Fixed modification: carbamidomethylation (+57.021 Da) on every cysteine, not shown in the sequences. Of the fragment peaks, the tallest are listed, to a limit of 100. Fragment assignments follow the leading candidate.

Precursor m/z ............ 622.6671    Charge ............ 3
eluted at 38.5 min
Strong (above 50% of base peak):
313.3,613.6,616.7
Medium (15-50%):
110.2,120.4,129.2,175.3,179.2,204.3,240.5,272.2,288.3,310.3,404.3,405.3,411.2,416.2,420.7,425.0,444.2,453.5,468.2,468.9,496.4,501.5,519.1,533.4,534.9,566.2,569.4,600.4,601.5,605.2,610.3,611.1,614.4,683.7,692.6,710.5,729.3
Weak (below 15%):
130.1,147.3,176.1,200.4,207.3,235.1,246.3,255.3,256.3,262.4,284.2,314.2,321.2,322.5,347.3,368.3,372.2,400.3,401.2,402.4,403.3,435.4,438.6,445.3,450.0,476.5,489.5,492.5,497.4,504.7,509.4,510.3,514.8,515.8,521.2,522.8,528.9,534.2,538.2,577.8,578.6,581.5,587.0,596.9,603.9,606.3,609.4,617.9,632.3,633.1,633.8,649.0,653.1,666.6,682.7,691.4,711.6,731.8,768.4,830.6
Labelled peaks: {"y1": 175.3, "y2": 272.2, "y3": 400.3, "y4": 501.5, "y5": 600.4, "y6": 729.3, "b4": 496.4, "b5": 609.4, "b6": 710.5, "b8^2": 468.2, "parent-H2O^3": 616.7, "imm(H)": 110.2, "b6 M+1": 711.6}
Best match: RPELLTHSTTEVTQPR as its M+1 isotope (85%)
Molecular formula: C79H133N25O27; Monoisotopic mass: 1863.9803 Da; Matched intensity: 21%

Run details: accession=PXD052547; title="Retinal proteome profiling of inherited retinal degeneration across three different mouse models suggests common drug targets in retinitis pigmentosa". Material from Mus musculus was analysed. Conditions of this sample: material: retina; genotype: RhoP23H/WT heterozygous; health: retinitis pigmentosa model (autosomal dominant). The proteins had been digested by trypsin. Measured on Orbitrap Fusion Lumos (HCD). The fragment scans are low resolution (about ±0.5 m/z).